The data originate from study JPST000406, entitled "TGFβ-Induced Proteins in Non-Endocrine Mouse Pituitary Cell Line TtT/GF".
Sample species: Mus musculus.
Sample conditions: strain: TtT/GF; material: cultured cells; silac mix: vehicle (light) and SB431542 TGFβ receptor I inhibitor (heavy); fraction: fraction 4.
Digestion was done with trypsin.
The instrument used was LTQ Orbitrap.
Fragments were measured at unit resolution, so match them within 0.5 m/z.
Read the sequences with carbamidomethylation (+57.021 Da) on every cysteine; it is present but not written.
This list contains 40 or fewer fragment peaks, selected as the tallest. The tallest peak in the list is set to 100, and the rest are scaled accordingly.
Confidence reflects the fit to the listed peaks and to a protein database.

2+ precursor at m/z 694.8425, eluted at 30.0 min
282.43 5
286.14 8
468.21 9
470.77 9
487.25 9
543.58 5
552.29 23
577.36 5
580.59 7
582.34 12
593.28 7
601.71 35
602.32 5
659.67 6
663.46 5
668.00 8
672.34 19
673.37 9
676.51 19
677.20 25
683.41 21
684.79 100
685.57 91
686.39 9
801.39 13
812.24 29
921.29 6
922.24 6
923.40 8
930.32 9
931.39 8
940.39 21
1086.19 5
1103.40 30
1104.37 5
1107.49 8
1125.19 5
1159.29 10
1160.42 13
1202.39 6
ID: SVVYQETNGETR[+6.0201] 99%
Formula: C51[13C]6H91N17O23
Calculated mass: 1387.6675 Da
Precursor mass error: +2.1 ppm
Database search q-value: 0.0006
From protein: Phosphoribosyl pyrophosphate synthase-associated protein 1 (Prpsap1, Q9D0M1)
Location: 37-48
Measured neutral mass: 1387.670 Da
Identified fragments:
- b3, 286.14
- y4, 468.21
- y8++, 470.77
- y9++, 552.29
- b5, 577.36
- y5, 582.34
- y10++, 601.71
- y6, 683.41
- y7, 812.24
- b8, 921.29
- y8-H2O, 922.24
- y8-NH3, 923.40
- y8, 940.39
- y9, 1103.40
- y9 isotope, 1104.37
- b10, 1107.49
- y10, 1202.39